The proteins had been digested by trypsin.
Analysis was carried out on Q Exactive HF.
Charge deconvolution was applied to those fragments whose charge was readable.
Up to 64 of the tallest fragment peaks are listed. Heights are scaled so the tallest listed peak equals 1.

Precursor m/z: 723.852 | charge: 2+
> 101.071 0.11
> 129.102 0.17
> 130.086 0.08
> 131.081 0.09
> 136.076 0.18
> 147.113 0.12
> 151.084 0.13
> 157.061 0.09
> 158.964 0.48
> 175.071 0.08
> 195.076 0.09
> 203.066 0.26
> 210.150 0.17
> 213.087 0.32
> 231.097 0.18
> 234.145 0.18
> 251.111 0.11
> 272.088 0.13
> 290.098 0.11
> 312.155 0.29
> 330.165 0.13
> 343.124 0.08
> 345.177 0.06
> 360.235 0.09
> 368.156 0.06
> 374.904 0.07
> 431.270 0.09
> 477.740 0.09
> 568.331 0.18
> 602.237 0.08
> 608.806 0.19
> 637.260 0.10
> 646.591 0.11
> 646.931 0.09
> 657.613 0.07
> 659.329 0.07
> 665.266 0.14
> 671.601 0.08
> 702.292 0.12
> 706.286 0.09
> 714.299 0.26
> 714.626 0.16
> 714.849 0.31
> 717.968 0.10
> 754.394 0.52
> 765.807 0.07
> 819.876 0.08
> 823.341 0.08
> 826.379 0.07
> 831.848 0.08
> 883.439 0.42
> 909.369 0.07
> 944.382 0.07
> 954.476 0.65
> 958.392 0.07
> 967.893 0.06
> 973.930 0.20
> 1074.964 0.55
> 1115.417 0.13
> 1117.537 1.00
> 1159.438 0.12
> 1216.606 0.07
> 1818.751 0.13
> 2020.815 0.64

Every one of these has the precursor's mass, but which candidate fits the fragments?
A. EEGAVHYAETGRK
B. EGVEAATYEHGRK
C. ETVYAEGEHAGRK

The answer is C. Looking at matched b and y ions, we get 3 for A, 3 for B and 14 for C.

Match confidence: confident
Peaks accounted for: y1-H2O 129.102, y1-NH3 130.086, immonium Y 136.076, y1 147.113, b2-H2O 213.087, b2 231.097, b3-H2O 312.155, b3 330.165, y3 360.235, y4 431.270, y9++ 477.740, y5 568.331, y11++ 608.806, y12++ 659.329, p-H2O++ 714.849, y7 754.394, y8 883.439, y9 954.476, y10 1117.537, y11 1216.606